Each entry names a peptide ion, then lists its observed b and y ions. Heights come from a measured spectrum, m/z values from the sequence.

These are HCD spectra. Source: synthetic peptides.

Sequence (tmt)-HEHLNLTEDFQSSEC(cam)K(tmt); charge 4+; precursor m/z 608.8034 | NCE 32
<pre>
659.833|999 <b9++>
536.306|480 <y2>
376.276|380 <y1>
430.732|170 <b5++>
665.349|170 <y3>
839.413|170 <y5>
487.274|140 <b6++>
733.367|140 <b10++>
602.320|120 <b8++>
752.381|100 <y4>
537.798|80 <b7++>
797.397|70 <b11++>
268.657|60 <y2++>
633.331|60 <b3>
746.415|60 <b4>
317.169|40 <b3++>
496.272|40 <b2>
333.178|30 <y3++>
373.711|30 <b4++>
860.458|30 <b5>
973.542|30 <b6>
367.229|20 <b1>
376.694|20 <y4++>
1318.659|20 <b9>
</pre>

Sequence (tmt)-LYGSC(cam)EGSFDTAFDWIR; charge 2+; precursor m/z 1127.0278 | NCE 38
<pre>
474.282|999 <y3>
343.254|639 <b1>
908.462|529 <y7>
175.119|440 <y1>
506.318|250 <b2>
563.339|160 <b3>
939.444|140 <b6>
1345.593|140 <b10>
650.371|110 <b4>
1083.498|110 <b8>
589.309|100 <y4>
1314.611|100 <y11>
996.466|90 <b7>
807.415|80 <y6>
810.402|70 <b5>
288.203|60 <y2>
736.378|50 <y5>
1023.489|50 <y8>
1779.773|40 <b14>
1170.558|30 <y9>
1446.641|30 <b11>
1230.566|20 <b9>
1257.590|20 <y10>
1747.738|20 <y15>
1910.801|20 <y16>
</pre>

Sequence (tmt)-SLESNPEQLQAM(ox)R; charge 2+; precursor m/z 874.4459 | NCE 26
<pre>
760.404|999 <b5>
559.329|839 <b3>
988.488|579 <y8>
986.499|400 <b7>
317.202|360 <b1>
430.286|350 <b2>
1189.563|350 <y10>
175.119|320 <y1>
646.361|290 <b4>
762.393|260 <y6>
1114.558|230 <b8>
1227.642|210 <b9>
1355.700|190 <b10>
1318.606|160 <y11>
521.250|140 <y4>
1102.531|140 <y9>
393.191|110 <y3>
1426.738|100 <b11>
1431.690|100 <y12>
1573.773|100 <b12>
634.334|90 <y5>
857.457|60 <b6>
322.154|40 <y2>
891.435|30 <y7>
</pre>

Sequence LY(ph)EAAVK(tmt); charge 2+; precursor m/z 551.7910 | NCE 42
<pre>
376.276|999 <y1>
357.121|669 <b2>
475.344|539 <y2>
546.381|500 <y3>
617.418|420 <y4>
486.164|330 <b3>
746.461|290 <y5>
557.201|80 <b4>
989.491|50 <y6>
</pre>

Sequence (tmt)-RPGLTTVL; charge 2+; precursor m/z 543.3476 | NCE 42
<pre>
428.266|999 <b6++>
386.271|450 <b1>
377.742|440 <b5++>
855.525|340 <b6>
132.102|300 <y1>
231.170|280 <y2>
477.800|280 <b7++>
754.477|130 <b5>
653.430|100 <b4>
327.218|90 <b4++>
700.424|70 <y7>
540.346|60 <b3>
954.593|50 <b7>
</pre>

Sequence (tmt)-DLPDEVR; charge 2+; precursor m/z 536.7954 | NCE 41
<pre>
175.119|999 <y1>
728.394|869 <y6>
670.361|839 <b4>
345.197|799 <b1>
403.230|629 <y3>
458.281|609 <b2>
799.404|549 <b5>
274.187|440 <y2>
615.310|200 <y5>
518.257|30 <y4>
</pre>

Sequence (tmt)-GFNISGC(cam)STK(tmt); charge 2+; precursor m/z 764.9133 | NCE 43
<pre>
548.303|999 <b3>
287.192|599 <b1>
376.276|410 <y1>
434.260|410 <b2>
477.323|200 <y2>
564.355|170 <y3>
868.440|170 <y6>
661.387|160 <b4>
781.408|120 <y5>
748.419|110 <b5>
724.386|60 <y4>
805.441|60 <b6>
965.471|50 <b7>
981.524|40 <y7>
1052.503|30 <b8>
1095.567|20 <y8>
1242.635|10 <y9>
</pre>

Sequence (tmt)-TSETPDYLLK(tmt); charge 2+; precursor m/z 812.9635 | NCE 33
<pre>
765.507|999 <y4>
860.420|959 <b6>
376.276|869 <y1>
648.340|869 <b4>
977.587|809 <y6>
547.292|739 <b3>
489.360|470 <y2>
331.218|410 <b1>
1136.567|350 <b8>
1078.635|290 <y7>
1023.483|280 <b7>
602.444|270 <y3>
1249.651|240 <b9>
1294.709|240 <y9>
418.250|200 <b2>
880.534|90 <y5>
1207.677|90 <y8>
</pre>

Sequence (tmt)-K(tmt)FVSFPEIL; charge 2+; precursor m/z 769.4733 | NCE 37
<pre>
647.384|999 <b7++>
534.336|909 <b5++>
460.802|869 <b4++>
920.597|190 <b4>
587.428|160 <b1>
245.186|140 <y2>
582.863|130 <b6++>
1067.665|130 <b5>
471.281|120 <y4>
833.565|120 <b3>
734.497|110 <b2>
703.926|60 <b8++>
1293.761|50 <b7>
132.102|40 <y1>
618.350|10 <y5>
</pre>

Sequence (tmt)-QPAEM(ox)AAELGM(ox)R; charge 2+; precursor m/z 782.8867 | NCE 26
<pre>
358.229|999 <b1>
1207.545|509 <y11>
1073.513|160 <b8>
492.260|140 <y4>
604.276|130 <y11++>
175.119|80 <y1>
655.361|70 <b4>
1186.598|60 <b9>
910.412|50 <y8>
944.471|40 <b7>
526.319|30 <b3>
763.377|30 <y7>
1243.619|30 <b10>
379.176|20 <y3>
455.282|20 <b2>
692.340|20 <y6>
802.397|20 <b5>
873.434|20 <b6>
1390.654|20 <b11>
</pre>